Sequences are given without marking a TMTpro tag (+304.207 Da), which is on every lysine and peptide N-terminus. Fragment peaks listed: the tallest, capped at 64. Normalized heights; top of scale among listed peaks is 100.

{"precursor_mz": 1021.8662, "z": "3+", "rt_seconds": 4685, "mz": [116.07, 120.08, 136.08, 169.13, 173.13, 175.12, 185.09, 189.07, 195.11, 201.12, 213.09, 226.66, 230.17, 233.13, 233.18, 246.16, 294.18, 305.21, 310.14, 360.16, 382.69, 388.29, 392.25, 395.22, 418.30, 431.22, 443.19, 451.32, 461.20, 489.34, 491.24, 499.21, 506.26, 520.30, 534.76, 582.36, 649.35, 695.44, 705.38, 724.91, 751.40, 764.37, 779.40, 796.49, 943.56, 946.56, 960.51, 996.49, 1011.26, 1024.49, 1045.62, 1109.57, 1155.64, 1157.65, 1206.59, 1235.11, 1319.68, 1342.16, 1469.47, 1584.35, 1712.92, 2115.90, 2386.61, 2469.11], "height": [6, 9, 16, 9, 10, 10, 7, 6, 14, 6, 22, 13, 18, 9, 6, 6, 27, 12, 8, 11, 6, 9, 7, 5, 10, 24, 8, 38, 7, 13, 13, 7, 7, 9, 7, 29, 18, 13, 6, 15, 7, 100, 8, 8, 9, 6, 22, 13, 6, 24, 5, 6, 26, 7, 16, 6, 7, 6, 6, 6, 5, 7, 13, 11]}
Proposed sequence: SQEDPYLSIYDPPVPDFTIMK
Probability: 0.99
Mods: only the fixed ones | Molecular formula: C129[13C]14H217N25[15N]4O42S | Precursor error: -1.3 ppm | Matched intensity: 61% | Bond coverage: 12 of 20 | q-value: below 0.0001 | Source protein: Mannose-6-phosphate isomerase (MPI, P34949) | Observed mass: 3062.577 Da
Marked peaks:
| m/z | ion |
|---|---|
| 451.32 | y1 |
| 582.36 | y2 |
| 695.44 | y3 |
| 796.49 | y4 |
| 943.56 | y5 |
| 1155.64 | y7 |
| 724.91 | y10^2 |
| 392.25 | b1 |
| 520.30 | b2 |
| 649.35 | b3 |
| 764.37 | b4 |
| 1024.49 | b6 |
| 1206.59 | b8-H2O |
| 1319.68 | b9-H2O |
| 996.49 | a6 |
| 173.13 | internal LS-CO |
| 185.09 | internal DP-CO |
| 195.11 | internal PP |
| 201.12 | internal LS |
| 213.09 | internal DP |
| 294.18 | internal PPV |
| 310.14 | internal DPP |
| 360.16 | internal PDF |
| 461.20 | internal PDFT |
| 506.26 | internal PPVPD |
| 120.08 | immonium F |
| 136.08 | immonium Y |
| 305.21 | intact tag |

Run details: Sample organism: Homo sapiens. LNCaP nuclear lysates treated with RNA ligands; SPROX, TPP or triple helix pulldown; iFASP digestion, TMT 16-plex labelling, offline C18 cleanup; LC-MS/MS on Orbitrap Exploris 480. Conditions of this sample: strain: LNCaP; material: nuclear lysate. Proteins were subjected to digestion with trypsin. The instrument was Orbitrap Exploris 480, and the fragmentation method was HCD.